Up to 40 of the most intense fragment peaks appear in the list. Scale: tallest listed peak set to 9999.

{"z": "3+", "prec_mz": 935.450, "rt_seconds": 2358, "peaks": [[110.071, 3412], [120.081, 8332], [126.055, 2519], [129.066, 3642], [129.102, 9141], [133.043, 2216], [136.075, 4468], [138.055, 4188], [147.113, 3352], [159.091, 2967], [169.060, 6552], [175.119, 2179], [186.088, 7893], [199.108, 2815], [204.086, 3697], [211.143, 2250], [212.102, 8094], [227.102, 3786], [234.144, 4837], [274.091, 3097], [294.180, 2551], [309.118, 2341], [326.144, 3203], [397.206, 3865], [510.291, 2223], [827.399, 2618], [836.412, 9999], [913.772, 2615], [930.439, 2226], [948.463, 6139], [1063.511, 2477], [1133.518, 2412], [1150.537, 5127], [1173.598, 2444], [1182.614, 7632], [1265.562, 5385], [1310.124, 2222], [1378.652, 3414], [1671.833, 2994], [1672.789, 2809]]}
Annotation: y1 (147.113); y2 (234.144); y3 (397.206); y3++ (199.108); y4 (510.291); y9 (1063.511); y10 (1150.537); y11 (1265.562); y12 (1378.652); y15 (1671.833); y15++ (836.412); y23++ (1310.124); b2 (186.088); b10 (1133.518); y1-H2O (129.102); y15-H2O++ (827.399); b2-NH3 (169.060); internal PE (227.102); internal PPV (294.180); imm F (120.081); imm Y (136.075)
What it could be:
  GQPENNYKTTPPVLDSDGSFFLYSK: high
Mods: none | Formula: C127H186N30O42 | Cleavages seen: 10 of 24 | Measured neutral mass: 2803.328 Da

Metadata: Derived from Homo sapiens. Sample details: material: urine; clinical group: healthy; extract: protein fraction (ultrafiltration retentate, digested); fraction: fraction 6; method: LC-MS/MS, Q Exactive. The experiment used HCD for fragmentation.